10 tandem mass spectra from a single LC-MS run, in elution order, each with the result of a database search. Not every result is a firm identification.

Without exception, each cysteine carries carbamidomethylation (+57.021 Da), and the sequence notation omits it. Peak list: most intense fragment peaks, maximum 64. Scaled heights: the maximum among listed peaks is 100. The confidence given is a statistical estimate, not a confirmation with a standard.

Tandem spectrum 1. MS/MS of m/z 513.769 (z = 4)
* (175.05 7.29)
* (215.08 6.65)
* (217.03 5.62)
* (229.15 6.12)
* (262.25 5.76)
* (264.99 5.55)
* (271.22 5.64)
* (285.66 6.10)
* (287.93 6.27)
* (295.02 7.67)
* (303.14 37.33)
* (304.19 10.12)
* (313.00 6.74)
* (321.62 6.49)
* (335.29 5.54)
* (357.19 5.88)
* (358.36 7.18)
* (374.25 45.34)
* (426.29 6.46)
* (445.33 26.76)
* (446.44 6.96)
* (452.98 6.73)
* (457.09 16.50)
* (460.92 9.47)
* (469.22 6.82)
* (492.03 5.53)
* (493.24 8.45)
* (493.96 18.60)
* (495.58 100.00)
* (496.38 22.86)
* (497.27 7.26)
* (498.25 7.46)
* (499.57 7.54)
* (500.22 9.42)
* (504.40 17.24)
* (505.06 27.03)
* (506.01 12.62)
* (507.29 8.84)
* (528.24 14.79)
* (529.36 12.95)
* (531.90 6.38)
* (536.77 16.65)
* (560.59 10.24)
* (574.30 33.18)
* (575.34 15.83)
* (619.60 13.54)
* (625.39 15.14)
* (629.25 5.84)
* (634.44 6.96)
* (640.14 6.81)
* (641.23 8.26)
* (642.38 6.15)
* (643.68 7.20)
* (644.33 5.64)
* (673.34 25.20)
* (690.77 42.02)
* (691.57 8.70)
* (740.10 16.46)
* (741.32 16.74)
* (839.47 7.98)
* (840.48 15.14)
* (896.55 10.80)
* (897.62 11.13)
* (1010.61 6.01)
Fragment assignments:
- 175.05: y1
- 303.14: y3
- 374.25: y4
- 445.33: y5
- 574.30: y6
- 673.34: y7
- 504.40: b9^2
- 690.77: b12^2
- 740.10: b13^2
- 536.77: b14^3
- 560.59: b15^3
- 229.15: y2-NH3
- 357.19: y4-NH3
- 460.92: b8^2 or b12^3
- 446.44: y5+i
- 575.34: y6+i
Peptide: M(ox)KISHLGHSCVLVEAAGAR
P(correct): 95%
Runners-up: none in contention
Modified residues: oxidation on M1
Molecular formula: C86H146N28O26S2
Explained intensity: 37%

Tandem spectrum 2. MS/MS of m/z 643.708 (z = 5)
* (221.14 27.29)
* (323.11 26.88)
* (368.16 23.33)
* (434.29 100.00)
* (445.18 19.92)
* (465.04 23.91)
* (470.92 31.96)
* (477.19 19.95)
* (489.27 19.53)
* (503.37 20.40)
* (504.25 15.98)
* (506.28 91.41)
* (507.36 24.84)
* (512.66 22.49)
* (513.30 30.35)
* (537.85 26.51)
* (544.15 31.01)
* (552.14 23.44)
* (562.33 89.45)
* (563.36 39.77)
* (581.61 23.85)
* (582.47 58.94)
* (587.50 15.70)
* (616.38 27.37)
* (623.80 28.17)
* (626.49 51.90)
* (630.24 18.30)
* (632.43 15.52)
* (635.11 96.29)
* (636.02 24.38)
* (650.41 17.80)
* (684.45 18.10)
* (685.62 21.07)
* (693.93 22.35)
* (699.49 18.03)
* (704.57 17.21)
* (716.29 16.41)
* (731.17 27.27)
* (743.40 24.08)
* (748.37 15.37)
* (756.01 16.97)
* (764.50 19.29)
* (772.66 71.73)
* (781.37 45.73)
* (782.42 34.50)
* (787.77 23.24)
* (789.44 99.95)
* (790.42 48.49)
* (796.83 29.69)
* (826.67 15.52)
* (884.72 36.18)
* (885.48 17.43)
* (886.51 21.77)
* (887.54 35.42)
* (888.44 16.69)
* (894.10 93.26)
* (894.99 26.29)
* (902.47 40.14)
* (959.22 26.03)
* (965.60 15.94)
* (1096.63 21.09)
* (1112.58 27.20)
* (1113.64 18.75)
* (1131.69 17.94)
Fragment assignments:
- 434.29: y4
- 562.33: y5
- 699.49: y6
- 489.27: y8^2
- 650.41: y11^2
- 772.66: y13^2
- 965.60: y16^2
- 731.17: y19^3
- 743.40: b6
- 887.54: b8
- 693.93: b13^2
- 894.10: b16^2
- 616.38: a5
- 563.36: y5+i
- 888.44: b8+i
Peptide: RPVYQVSGHGGFTWVDEHGQMFHQSATR
P(correct): 99%
Runners-up: none in contention
Modified residues: none
Molecular formula: C142H204N44O41S
Explained intensity: 30%

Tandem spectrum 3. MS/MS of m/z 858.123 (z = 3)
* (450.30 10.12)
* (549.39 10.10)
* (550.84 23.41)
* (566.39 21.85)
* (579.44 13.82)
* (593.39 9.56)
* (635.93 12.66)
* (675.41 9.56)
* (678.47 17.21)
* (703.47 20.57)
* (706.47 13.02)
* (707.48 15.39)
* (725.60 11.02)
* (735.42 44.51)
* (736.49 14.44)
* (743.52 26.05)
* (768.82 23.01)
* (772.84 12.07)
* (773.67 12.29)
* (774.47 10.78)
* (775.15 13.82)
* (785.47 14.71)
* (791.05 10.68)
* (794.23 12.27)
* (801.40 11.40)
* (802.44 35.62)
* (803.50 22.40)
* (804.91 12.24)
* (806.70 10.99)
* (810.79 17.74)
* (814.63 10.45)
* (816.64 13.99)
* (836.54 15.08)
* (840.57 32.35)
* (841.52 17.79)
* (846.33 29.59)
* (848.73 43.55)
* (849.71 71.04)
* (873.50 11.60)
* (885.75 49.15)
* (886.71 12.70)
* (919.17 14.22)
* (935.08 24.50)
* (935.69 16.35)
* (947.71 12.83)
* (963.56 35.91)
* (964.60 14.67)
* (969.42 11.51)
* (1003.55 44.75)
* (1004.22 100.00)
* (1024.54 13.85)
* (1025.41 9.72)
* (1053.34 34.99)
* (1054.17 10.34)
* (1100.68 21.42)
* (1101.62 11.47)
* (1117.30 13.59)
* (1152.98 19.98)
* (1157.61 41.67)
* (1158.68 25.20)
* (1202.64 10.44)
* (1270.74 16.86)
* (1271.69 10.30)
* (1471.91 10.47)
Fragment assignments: none made
Peptide: unknown

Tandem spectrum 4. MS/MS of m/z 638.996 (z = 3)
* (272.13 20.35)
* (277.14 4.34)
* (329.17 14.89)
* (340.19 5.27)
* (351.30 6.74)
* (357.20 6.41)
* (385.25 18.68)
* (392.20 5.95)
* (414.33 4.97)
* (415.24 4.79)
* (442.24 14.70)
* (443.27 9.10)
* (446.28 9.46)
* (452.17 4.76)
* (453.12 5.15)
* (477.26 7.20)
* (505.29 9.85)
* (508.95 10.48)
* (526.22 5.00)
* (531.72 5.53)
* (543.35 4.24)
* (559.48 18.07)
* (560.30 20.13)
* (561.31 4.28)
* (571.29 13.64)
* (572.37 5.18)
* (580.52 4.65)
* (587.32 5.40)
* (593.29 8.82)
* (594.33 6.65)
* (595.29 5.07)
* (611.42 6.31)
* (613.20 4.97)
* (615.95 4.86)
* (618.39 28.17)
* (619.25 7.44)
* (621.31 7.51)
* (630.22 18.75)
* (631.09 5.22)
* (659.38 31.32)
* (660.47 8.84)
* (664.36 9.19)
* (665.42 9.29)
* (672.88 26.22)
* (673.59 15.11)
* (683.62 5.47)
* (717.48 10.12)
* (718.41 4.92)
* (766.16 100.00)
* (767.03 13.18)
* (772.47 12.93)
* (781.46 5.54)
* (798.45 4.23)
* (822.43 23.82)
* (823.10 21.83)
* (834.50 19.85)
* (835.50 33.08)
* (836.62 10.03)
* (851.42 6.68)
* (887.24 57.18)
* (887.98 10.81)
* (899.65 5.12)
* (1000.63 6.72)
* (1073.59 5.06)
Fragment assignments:
- 508.95: y8^2
- 559.48: y9^2
- 615.95: y10^2
- 672.88: y11^2
- 766.16: y12^2
- 822.43: y13^2
- 887.24: y14^2
- 272.13: b3
- 385.25: b4
- 571.29: b5
- 798.45: b7
- 899.65: b8
- 781.46: b7-NH3
- 572.37: b5+i
Peptide: AAELWNLTIDRDNVER
P(correct): 98%
Runners-up: none in contention
Modified residues: none
Molecular formula: C82H131N25O28
Explained intensity: 39%

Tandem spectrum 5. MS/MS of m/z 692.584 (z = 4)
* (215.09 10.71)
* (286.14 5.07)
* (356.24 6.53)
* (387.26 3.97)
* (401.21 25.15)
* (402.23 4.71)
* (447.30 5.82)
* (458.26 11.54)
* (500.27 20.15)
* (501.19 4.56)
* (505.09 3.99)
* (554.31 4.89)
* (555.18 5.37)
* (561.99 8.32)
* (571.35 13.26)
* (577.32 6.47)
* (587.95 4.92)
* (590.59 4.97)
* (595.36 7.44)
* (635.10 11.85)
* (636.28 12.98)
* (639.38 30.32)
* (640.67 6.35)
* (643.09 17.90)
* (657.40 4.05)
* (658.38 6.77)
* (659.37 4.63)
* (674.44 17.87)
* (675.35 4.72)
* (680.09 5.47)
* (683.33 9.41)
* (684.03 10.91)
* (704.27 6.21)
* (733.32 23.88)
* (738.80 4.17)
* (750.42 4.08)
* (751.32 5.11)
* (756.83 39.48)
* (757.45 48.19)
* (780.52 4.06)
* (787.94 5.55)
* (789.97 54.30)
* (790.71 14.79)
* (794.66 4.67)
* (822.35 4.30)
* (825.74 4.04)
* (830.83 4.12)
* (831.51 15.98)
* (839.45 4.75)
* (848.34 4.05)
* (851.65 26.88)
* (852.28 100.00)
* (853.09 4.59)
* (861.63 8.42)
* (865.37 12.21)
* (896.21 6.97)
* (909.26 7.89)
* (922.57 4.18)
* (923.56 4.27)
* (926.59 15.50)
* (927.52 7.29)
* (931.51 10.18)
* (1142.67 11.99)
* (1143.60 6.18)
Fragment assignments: none made
Peptide: unassigned

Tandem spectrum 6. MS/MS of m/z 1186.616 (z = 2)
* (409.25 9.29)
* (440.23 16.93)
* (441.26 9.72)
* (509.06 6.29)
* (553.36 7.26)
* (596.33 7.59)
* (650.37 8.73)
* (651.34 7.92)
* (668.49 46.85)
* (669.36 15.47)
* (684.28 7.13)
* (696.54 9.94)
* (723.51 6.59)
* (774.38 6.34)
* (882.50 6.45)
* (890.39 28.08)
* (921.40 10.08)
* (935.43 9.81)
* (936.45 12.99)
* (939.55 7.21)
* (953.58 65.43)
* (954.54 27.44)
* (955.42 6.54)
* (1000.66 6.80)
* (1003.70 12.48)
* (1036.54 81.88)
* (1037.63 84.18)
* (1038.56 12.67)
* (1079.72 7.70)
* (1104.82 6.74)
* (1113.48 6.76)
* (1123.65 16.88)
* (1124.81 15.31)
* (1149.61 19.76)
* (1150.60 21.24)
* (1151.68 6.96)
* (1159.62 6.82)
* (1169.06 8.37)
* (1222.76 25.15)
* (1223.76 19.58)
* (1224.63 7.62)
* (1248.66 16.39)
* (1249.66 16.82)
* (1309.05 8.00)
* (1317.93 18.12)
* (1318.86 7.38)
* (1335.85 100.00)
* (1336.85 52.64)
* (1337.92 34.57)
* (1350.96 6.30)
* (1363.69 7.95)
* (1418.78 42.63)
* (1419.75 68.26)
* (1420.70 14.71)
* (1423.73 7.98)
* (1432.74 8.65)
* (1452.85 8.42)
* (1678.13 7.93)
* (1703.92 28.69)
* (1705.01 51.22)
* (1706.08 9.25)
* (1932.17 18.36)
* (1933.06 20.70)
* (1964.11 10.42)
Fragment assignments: none made
Peptide: unassigned

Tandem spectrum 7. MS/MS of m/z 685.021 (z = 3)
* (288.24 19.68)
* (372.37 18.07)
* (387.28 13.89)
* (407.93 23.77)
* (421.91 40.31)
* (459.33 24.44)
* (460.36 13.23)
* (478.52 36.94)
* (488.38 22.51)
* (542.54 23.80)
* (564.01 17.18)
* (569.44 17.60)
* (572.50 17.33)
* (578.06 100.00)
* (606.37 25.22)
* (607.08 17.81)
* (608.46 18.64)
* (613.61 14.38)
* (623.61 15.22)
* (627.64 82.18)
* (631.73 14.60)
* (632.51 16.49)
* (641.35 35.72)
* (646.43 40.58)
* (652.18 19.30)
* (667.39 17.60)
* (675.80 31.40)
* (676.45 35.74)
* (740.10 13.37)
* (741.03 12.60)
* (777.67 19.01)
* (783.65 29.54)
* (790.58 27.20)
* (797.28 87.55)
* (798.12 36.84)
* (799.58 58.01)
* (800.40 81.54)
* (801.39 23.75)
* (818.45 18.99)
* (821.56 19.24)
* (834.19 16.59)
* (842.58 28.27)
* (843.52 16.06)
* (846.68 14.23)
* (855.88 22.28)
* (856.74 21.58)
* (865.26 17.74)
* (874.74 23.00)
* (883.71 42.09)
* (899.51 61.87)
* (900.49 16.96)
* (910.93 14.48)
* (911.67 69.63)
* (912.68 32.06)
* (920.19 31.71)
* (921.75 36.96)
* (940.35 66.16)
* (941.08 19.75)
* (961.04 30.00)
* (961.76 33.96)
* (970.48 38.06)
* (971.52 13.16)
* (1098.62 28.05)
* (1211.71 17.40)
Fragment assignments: none made
Peptide: unassigned

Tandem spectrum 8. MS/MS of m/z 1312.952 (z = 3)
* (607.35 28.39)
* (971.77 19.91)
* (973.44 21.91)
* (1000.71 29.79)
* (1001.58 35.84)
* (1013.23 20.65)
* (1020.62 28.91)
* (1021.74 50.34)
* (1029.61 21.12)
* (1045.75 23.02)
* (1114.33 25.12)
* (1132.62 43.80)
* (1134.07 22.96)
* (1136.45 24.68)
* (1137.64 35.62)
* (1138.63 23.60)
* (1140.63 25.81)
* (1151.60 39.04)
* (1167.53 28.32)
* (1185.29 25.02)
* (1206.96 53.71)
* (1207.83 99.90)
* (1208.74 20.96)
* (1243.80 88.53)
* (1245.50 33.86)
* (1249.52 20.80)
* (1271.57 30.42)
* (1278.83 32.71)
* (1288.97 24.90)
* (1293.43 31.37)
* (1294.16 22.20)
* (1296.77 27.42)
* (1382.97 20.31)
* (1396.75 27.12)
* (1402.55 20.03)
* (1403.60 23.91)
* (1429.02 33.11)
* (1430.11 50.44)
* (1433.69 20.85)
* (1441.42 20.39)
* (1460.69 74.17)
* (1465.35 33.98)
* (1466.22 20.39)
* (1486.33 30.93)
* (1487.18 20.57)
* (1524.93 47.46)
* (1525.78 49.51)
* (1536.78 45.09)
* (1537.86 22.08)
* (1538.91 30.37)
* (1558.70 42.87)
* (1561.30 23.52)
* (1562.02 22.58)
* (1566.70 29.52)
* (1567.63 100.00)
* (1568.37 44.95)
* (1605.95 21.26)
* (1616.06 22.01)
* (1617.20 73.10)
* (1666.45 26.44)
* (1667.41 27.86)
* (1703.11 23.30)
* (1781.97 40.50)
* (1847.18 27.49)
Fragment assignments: none made
Peptide: not identified

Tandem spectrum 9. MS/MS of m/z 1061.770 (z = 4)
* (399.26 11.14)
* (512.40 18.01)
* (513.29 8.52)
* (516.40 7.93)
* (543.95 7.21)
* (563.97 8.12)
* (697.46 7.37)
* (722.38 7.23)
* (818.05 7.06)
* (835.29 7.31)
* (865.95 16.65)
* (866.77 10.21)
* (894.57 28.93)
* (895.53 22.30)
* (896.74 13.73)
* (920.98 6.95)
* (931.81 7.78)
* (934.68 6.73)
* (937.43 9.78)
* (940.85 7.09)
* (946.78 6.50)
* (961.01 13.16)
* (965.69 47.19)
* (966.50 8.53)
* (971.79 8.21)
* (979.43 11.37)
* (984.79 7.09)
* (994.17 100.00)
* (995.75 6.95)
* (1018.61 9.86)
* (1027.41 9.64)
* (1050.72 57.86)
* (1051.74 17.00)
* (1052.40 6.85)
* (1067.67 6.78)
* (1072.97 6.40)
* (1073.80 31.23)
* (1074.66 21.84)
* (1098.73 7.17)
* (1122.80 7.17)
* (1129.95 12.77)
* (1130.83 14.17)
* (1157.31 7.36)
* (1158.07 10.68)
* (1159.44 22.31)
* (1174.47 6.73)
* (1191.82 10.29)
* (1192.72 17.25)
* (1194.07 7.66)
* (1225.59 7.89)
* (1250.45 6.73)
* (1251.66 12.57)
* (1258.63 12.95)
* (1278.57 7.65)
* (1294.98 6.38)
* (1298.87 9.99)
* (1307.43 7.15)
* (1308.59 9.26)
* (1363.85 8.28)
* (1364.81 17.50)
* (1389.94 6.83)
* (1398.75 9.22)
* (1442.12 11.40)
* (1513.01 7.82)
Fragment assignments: none made
Peptide: unknown

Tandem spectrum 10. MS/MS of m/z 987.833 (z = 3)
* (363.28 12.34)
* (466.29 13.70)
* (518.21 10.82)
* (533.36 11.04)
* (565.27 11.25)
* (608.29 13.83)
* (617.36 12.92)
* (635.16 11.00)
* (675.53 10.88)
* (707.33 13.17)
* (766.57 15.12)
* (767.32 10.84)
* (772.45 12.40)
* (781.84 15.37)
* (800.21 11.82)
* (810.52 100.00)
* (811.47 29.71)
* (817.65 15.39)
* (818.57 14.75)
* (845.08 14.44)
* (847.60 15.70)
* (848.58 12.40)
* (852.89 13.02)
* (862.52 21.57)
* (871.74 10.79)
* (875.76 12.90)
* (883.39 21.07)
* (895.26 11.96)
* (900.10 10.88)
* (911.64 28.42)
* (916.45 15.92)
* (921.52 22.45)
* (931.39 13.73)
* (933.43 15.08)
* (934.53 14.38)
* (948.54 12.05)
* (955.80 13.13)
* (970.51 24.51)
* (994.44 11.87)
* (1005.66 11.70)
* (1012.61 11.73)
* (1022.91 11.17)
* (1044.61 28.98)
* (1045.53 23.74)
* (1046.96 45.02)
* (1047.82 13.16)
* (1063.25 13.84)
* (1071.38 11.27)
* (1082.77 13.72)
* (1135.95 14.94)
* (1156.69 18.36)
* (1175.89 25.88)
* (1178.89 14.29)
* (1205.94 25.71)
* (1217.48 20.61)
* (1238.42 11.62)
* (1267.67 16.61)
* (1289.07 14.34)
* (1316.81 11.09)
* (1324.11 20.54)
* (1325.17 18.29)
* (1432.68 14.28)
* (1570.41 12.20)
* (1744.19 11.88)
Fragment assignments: none made
Peptide: no peptide assigned

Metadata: Species: Cutibacterium granulosum DSM 20700. Peptides were generated by digestion with trypsin. Acquisition details: instrument Orbitrap Fusion Lumos, fragmentation CID. Fragment m/z values are accurate only to about 0.5.